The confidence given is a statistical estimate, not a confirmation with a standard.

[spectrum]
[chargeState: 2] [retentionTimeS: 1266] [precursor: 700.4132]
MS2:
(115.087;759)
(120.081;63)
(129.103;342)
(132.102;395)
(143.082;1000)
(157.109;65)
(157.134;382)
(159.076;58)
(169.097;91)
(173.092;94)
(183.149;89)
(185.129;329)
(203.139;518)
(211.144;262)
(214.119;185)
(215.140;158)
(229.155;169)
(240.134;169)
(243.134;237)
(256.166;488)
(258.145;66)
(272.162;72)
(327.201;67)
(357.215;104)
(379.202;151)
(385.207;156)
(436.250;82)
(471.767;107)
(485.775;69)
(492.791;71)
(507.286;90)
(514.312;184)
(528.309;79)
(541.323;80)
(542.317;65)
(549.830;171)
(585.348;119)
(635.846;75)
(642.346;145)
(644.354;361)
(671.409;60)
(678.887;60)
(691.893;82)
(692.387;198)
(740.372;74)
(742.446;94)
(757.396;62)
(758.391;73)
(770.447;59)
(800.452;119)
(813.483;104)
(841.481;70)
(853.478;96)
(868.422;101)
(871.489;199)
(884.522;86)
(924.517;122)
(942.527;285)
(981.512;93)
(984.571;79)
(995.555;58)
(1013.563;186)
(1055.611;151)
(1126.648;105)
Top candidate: AALEKEKTAIAAAL [0.99]
Mods: none
Precursor error: +2.6 ppm
Intensity explained: 59%
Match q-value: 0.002
Source protein: OmpA-like domain-containing protein (NITMOv2_2507, A0A0K2GD97)
Location: 160-173
Peptide ends: one end was not made by the enzyme
Residues the ladder does not order: K5-E6
Fragment matches:
| m/z | ion |
|---|---|
| 132.102 | y1 |
| 203.139 | y2 |
| 143.082 | b2 |
| 256.166 | b3 |
| 385.207 | b4 |
| 642.346 | b6 |
| 770.447 | b7 |
| 871.489 | b8 |
| 436.250 | b8²⁺ |
| 942.527 | b9 |
| 471.767 | b9²⁺ |
| 1055.611 | b10 |
| 528.309 | b10²⁺ |
| 1126.648 | b11 |
| 185.129 | y2-H2O |
| 327.201 | y4-H2O |
| 853.478 | b8-H2O |
| 924.517 | b9-H2O |
| 115.087 | a2 |
| 357.215 | a4 |
| 742.446 | a7 |
| 691.893 | p-NH3²⁺ |
| 173.092 | internal TA |
| 214.119 | internal AAA |
| 215.140 | internal LE-CO |
| 240.134 | internal EK-H2O |
| 243.134 | internal LE |
| 258.145 | internal EK |

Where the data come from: Derived from Nitrospira moscoviensis. Sample details: strain: M-1; genome: NZ_CP011801.1; material: cells; medium: NOB mineral salts medium with nitrite; setting: membrane bioreactor, steady state; extract: membrane protein fraction (DDM solubilised). The proteins underwent chymotrypsin digestion. The instrument in this experiment was Q Exactive.